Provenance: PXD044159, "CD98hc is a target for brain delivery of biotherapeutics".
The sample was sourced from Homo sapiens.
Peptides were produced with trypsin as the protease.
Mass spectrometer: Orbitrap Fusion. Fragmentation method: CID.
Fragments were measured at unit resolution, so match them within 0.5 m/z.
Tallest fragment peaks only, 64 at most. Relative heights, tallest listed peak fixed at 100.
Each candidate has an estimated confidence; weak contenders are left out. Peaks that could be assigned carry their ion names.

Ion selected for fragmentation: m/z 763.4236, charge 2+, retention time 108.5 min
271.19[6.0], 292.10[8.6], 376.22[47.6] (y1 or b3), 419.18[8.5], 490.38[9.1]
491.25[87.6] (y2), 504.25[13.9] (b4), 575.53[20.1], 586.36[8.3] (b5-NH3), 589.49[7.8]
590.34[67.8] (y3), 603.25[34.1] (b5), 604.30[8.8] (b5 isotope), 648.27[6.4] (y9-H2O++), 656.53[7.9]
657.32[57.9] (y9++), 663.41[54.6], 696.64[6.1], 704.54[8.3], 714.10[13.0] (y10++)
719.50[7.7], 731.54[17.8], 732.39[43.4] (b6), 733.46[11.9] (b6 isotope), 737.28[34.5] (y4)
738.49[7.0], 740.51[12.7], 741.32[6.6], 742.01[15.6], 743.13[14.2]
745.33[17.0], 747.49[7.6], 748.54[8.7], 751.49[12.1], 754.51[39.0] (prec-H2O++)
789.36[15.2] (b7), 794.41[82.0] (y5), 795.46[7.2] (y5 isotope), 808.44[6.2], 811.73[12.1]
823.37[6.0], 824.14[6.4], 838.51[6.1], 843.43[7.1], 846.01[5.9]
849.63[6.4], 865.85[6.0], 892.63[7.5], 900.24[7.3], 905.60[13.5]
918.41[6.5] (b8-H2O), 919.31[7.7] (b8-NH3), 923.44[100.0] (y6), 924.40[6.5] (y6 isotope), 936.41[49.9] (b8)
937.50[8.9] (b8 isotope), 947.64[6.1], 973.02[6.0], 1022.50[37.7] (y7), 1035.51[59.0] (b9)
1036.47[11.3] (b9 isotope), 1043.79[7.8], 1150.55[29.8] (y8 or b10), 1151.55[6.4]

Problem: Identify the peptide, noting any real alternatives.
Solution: VLYQVEGFVDK[TMT6plex] - 99%

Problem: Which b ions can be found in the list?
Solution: b4, b5, b6, b7, b8 and b9.

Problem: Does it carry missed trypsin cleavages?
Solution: None were missed.